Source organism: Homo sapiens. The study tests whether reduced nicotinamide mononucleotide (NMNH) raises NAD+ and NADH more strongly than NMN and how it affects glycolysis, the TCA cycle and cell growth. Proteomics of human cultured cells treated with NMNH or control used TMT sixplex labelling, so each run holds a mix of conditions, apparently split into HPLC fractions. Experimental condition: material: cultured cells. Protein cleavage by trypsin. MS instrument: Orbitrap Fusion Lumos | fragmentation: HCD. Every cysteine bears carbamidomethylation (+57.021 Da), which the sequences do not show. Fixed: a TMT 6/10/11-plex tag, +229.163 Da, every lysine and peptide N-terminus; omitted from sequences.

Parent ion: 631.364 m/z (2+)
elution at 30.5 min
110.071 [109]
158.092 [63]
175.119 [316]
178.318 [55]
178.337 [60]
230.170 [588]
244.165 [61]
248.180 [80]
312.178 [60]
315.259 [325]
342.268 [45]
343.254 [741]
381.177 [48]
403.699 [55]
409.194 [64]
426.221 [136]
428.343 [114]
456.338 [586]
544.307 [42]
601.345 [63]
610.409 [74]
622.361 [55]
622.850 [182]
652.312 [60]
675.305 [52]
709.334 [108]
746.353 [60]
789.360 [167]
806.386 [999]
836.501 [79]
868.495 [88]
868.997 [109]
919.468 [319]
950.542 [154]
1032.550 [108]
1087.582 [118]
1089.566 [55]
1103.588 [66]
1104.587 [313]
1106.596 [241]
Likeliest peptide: LLPGPENHR (99%)
Modifications: only the fixed ones; Molecular formula: C53[13C]4H93N16[15N]O15; Theoretical neutral mass: 1260.7142 Da; Bonds covered: 7 of 8; Measured neutral mass: 1260.713 Da
Fragment assignments:
| m/z | ion |
|---|---|
| 806.386 | y7 |
| 343.254 | b1 |
| 230.170 | whole tag |
| 456.338 | b2 |
| 315.259 | a1 |
| 919.468 | y8 |
| 175.119 | y1 |
| 622.850 | parent-NH3 2+ |
| 789.360 | y7-NH3 |
| 950.542 | b7 |
| 426.221 | y3 |
| 428.343 | a2 |
| 110.071 | immonium H |
| 709.334 | y6 |
| 836.501 | b6 |
| 610.409 | b4 |
| 409.194 | y3-NH3 |
| 158.092 | y1-NH3 |
| 652.312 | y5 |
| 312.178 | y2 |
| 622.361 | parent-H2O 2+ |
| 403.699 | y7 2+ |
| 381.177 | int. PGPE |
| 544.307 | b8 2+ |